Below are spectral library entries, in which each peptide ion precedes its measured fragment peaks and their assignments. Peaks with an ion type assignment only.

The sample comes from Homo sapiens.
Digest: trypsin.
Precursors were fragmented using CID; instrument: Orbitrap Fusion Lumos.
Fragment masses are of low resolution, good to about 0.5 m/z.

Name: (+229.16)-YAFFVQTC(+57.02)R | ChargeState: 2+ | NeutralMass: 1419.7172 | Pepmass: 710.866
Mass|rel. int.|annotation
365.2|39|a1+
393.2|88|b1+
394.2|24|b1+ 13C
419.2|27|y3-NH3+
436.2|32|y3+
464.2|69|b2+
564.2|26|y4+
611.3|77|b3+
663.3|36|y5+
758.4|100|b4+
810.4|41|y6+
857.5|50|b5+
957.4|48|y7+
985.6|29|b6+
1028.5|75|y8+
Est. probability: 99%

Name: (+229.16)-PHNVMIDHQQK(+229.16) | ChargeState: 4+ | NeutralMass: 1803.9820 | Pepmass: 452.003
Mass|rel. int.|annotation
232.7|7|b2++
289.8|47|b3++
316.8|10|y3++
339.3|35|b4++
358.2|3|y1-H2O+
376.4|12|y1+
377.3|2|y1+ 13C
385.2|7|y4++
404.8|5|b5++
442.7|8|y5++
464.3|17|b2+
465.3|2|b2+ 13C
499.4|26|y6++
504.3|13|y2+
505.3|2|y2+ 13C
518.9|6|b7++
564.9|100|y7++
578.4|7|b3+
587.4|12|b8++
614.5|25|y8++ or y3-H2O+
632.4|3|y3+
671.5|12|y9++
1036.6|3|b7+
Est. probability: 99%

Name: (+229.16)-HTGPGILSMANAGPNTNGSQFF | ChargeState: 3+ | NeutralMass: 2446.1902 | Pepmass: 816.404
Mass|rel. int.|annotation
313.2|8|y2+
396.9|5|b6++
453.4|6|b7++
497.0|4|b8++
511.2|6|y4-NH3+
598.1|21|b10++
654.8|11|b11++
690.7|74|b12++
699.2|2|y6+
719.2|38|b13++
792.5|3|b6+
793.5|2|b6+ 13C
800.4|3|y7+
875.3|9|b16++
932.4|16|b17++
1004.3|9|b19++
1011.4|6|y9+
1059.3|10|b20-H2O++
1068.5|100|y10+
1069.4|14|y10+ 13C
1139.4|5|y11+
1140.5|4|y11+ 13C
1142.1|22|b21++
1253.5|3|y12+
Est. probability: 99%